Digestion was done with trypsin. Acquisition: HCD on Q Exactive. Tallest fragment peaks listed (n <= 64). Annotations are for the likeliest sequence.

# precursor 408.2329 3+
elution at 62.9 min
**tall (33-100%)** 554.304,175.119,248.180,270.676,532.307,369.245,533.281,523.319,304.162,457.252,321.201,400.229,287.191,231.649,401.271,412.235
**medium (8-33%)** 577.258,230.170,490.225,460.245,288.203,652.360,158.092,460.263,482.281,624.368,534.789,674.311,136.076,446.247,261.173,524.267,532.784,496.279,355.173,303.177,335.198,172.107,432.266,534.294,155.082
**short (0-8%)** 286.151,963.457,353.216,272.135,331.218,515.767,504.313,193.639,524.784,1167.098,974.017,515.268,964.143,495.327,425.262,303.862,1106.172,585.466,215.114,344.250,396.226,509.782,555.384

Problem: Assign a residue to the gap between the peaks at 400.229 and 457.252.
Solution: Between the peaks lies a gap of 57.023, matching glycine (G), for which the residue mass is 57.021.

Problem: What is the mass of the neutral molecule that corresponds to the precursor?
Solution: 1221.677 Da. Working: subtract the proton mass 1.00728 from the m/z, then multiply by 3.

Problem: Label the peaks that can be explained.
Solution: {"155.082": "int PG", "158.092": "y1-NH3", "175.119": "y1", "215.114": "y2-NH3", "230.170": "intact tag", "270.676": "b3^2", "286.151": "y3-NH3", "287.191": "b1", "303.177": "y3", "335.198": "b4^2", "400.229": "y4", "412.235": "b6^2", "457.252": "y5", "460.245": "y9-NH3^2", "496.279": "b8^2", "523.319": "b3-NH3", "554.304": "y6", "652.360": "b4-NH3"}

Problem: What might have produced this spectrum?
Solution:
#1 [TMT6plex]-GPREPGPAGR (very strong)